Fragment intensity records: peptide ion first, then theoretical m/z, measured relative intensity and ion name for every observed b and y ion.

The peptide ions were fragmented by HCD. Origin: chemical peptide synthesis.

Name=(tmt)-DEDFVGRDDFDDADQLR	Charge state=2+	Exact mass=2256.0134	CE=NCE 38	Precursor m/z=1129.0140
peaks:
175.119 [739] "y1"
288.203 [110] "y2"
345.197 [330] "b1"
416.262 [999] "y3"
474.240 [140] "b2"
531.289 [50] "y4"
582.280 [30] "b8^2"
589.267 [909] "b3"
602.326 [689] "y5"
639.794 [80] "b9^2"
683.305 [10] "y11^2"
711.816 [20] "y12^2"
717.353 [410] "y6"
736.335 [350] "b4"
761.350 [10] "y13^2"
770.841 [90] "b11^2"
828.355 [120] "b12^2"
832.380 [50] "y7"
834.884 [110] "y14^2"
835.404 [310] "b5"
863.873 [10] "b13^2"
892.425 [110] "b6"
921.387 [110] "b14^2"
956.919 [50] "y16^2"
979.448 [240] "y8"
985.416 [20] "b15^2"
1041.958 [20] "b16^2"
1048.526 [40] "b7"
1094.475 [120] "y9"
1163.553 [70] "b8"
1209.502 [70] "y10"
1278.580 [110] "b9"
1365.603 [10] "y11"
1540.675 [70] "b11"
1655.702 [60] "b12"
1841.766 [30] "b14"
$$$$

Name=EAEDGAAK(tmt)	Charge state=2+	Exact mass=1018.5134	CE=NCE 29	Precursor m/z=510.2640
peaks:
201.087 [190] "b2"
330.130 [30] "b3"
376.276 [519] "y1"
447.313 [999] "y2"
518.350 [230] "y3"
573.215 [40] "b6"
575.371 [460] "y4"
690.398 [370] "y5"
819.441 [100] "y6"
$$$$

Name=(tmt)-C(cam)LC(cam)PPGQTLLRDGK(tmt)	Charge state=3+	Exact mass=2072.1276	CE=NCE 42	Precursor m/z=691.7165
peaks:
376.276 [320] "y1"
390.201 [999] "b1"
409.258 [20] "y5^2"
433.297 [629] "y2"
465.800 [30] "y6^2"
503.285 [470] "b2"
516.324 [40] "y7^2"
548.324 [260] "y3"
580.353 [20] "y8^2"
608.864 [40] "y9^2"
657.391 [200] "y10^2"
663.316 [799] "b3"
704.425 [40] "y4"
705.917 [430] "y11^2"
760.368 [20] "b4"
763.413 [20] "b11^2"
785.932 [90] "y12^2"
817.509 [20] "y5"
842.474 [40] "y13^2"
914.443 [40] "b6"
1031.641 [20] "y7"
1042.501 [30] "b7"
1143.549 [20] "b8"
1216.721 [40] "y9"
1313.774 [100] "y10"
1410.827 [110] "y11"
$$$$

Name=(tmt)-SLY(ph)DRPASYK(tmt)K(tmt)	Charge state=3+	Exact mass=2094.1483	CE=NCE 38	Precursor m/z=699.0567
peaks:
317.202 [290] "b1"
367.270 [40] "y2^2"
376.276 [270] "y1"
430.286 [130] "b2"
448.802 [60] "y3^2"
472.726 [330] "b5^2"
492.318 [80] "y4^2"
527.837 [20] "y5^2"
556.771 [50] "b7^2"
576.363 [330] "y6^2"
600.287 [20] "b8^2"
654.414 [999] "y7^2"
673.316 [40] "b3"
733.534 [50] "y2"
788.343 [340] "b4"
833.442 [40] "y9^2"
860.447 [60] "b10^2"
889.984 [60] "y10^2"
896.597 [40] "y3"
944.444 [50] "b5"
983.629 [30] "y4"
1151.719 [100] "y6"
$$$$

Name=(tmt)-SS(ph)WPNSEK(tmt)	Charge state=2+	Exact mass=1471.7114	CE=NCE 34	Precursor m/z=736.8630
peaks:
317.202 [320] "b1"
376.276 [400] "y1"
402.227 [40] "y5^2"
484.201 [100] "b2"
505.318 [90] "y2"
592.350 [120] "y3"
706.393 [110] "y4"
803.446 [999] "y5"
989.525 [340] "y6"
$$$$

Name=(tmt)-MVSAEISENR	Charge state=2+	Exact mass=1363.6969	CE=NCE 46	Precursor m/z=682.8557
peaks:
175.119 [829] "y1"
289.162 [649] "y2"
361.211 [999] "b1"
418.204 [80] "y3"
460.279 [470] "b2"
505.237 [150] "y4"
547.311 [709] "b3"
618.348 [669] "b4"
747.391 [799] "b5"
818.400 [40] "y7"
860.475 [50] "b6"
905.432 [80] "y8"
947.507 [20] "b7"
1004.501 [50] "y9"
$$$$

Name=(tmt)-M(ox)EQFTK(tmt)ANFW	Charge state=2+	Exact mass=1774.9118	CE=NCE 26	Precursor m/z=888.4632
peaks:
352.166 [40] "y2"
377.206 [100] "b1"
506.248 [130] "b2"
620.344 [260] "b6^2"
634.307 [90] "b3"
655.863 [230] "b7^2"
712.884 [539] "b8^2"
781.375 [60] "b4"
786.418 [999] "b9^2"
882.423 [100] "b5"
894.503 [190] "y5"
995.551 [180] "y6"
1142.620 [220] "y7"
1270.678 [190] "y8"
1399.721 [210] "y9"
$$$$

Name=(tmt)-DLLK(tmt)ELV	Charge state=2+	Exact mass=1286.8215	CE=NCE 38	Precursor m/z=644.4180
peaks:
118.086 [10] "y1"
231.170 [80] "y2"
345.197 [549] "b1"
458.281 [320] "b2"
464.815 [270] "b4^2"
529.337 [999] "b5^2"
571.365 [270] "b3"
585.879 [609] "b6^2"
717.471 [200] "y4"
830.555 [130] "y5"
943.639 [210] "y6"
1057.666 [20] "b5"
$$$$

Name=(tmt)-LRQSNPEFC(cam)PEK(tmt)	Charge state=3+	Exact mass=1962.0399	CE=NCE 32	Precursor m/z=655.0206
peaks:
250.181 [20] "b2^2"
301.689 [210] "y3^2"
314.211 [10] "b3^2"
357.727 [20] "b4^2"
376.276 [220] "y1"
381.704 [120] "y4^2"
414.748 [220] "b5^2"
463.274 [70] "b6^2"
499.355 [10] "b2"
505.318 [120] "y2"
527.796 [769] "b7^2"
568.286 [70] "y7^2"
601.330 [370] "b8^2"
602.371 [999] "y3"
681.345 [509] "b9^2"
714.446 [10] "b4"
729.872 [10] "b10^2"
762.402 [320] "y4"
794.393 [60] "b11^2"
810.904 [20] "y11^2"
828.489 [160] "b5"
909.470 [260] "y5"
1038.513 [40] "y6"
1054.584 [120] "b7"
1135.566 [90] "y7"
1201.653 [80] "b8"
1361.683 [30] "b9"
$$$$

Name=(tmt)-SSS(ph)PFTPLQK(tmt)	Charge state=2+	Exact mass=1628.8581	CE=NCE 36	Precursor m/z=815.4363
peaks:
317.202 [569] "b1"
376.276 [929] "y1"
404.234 [290] "b2"
504.334 [500] "y2"
571.233 [10] "b3"
617.418 [110] "y3"
714.471 [999] "y4"
815.519 [250] "y5"
962.587 [30] "y6"
1059.640 [140] "y7"
$$$$

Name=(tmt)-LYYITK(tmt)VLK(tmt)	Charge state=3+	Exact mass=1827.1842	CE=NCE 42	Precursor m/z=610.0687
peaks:
343.254 [999] "b1"
376.276 [879] "y1"
473.347 [120] "y4^2"
489.360 [589] "y2"
506.318 [629] "b2"
523.871 [330] "y5^2"
580.413 [250] "y6^2"
588.428 [539] "y3"
620.889 [410] "b6^2"
661.944 [350] "y7^2"
669.381 [589] "b3"
670.423 [350] "b7^2"
726.965 [90] "b8^2"
743.476 [549] "y8^2"
782.465 [340] "b4"
883.513 [160] "b5"
945.686 [100] "y4"
1046.734 [120] "y5"
1159.818 [60] "y6"
$$$$

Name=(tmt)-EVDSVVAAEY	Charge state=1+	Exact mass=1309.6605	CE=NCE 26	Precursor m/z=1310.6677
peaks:
359.213 [70] "b1"
458.281 [110] "b2"
573.308 [420] "b3"
660.340 [210] "b4"
759.409 [699] "b5"
858.477 [999] "b6"
929.514 [919] "b7"
1000.551 [819] "b8"
1129.594 [879] "b9"
$$$$

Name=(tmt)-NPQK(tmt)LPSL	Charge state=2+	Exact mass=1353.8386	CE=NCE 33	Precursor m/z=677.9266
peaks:
219.134 [20] "y2"
316.187 [150] "y3"
344.213 [829] "b1"
429.271 [30] "y4"
441.266 [20] "b2"
463.795 [370] "b4^2"
520.337 [999] "b5^2"
568.863 [40] "b6^2"
569.324 [50] "b3"
612.379 [180] "b7^2"
786.529 [40] "y5"
914.587 [10] "y6"
926.582 [30] "b4"
1011.640 [250] "y7"
1039.666 [50] "b5"
$$$$